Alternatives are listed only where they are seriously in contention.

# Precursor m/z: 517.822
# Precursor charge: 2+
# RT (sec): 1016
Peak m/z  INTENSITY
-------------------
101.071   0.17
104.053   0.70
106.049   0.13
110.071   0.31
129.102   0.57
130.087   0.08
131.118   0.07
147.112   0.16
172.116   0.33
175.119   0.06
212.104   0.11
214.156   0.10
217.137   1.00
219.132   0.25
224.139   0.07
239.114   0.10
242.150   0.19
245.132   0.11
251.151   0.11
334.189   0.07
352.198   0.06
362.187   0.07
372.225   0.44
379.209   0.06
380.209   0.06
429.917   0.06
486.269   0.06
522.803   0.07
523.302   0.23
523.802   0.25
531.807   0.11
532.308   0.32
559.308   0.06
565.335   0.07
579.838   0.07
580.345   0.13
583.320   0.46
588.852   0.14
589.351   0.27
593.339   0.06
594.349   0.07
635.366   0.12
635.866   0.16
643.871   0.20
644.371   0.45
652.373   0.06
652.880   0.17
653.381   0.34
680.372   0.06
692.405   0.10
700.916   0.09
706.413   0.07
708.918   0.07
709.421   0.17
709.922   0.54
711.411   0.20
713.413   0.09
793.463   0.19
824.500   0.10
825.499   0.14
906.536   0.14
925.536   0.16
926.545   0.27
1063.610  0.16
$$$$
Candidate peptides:
  KLLDYVKR, 0.90
Chemical formula: C48H83N13O12; Calculated monoisotopic mass: 1033.6284 Da; Intensity explained: 4%; Bonds covered: 5 of 7; Observed mass: 1033.629 Da
Explained peaks:
m/z 793.463: y6
m/z 906.536: y7
m/z 565.335: y4
m/z 175.119: y1
m/z 680.372: y5
Further peaks fit a co-eluting peptide: MLQLHTIKPNPGAK/3 at m/z 516.63, with y1 147.112, b2 245.132, y4 372.225, y5 486.269, y6 583.320, y7 711.411, y8 824.500

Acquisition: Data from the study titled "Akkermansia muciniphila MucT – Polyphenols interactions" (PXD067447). Source organism: Akkermansia muciniphila ATCC BAA-835. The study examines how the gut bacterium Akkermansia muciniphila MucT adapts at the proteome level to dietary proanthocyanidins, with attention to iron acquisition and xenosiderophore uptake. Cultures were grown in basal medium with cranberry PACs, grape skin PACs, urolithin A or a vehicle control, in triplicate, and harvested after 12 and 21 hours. Experimental condition: strain: MucT (ATCC BAA-835); material: cells; medium: basal medium; treatment: vehicle control; time: 12 h. Proteolysis was carried out with trypsin. Fragmentation by HCD; spectra measured on Orbitrap Exploris 480.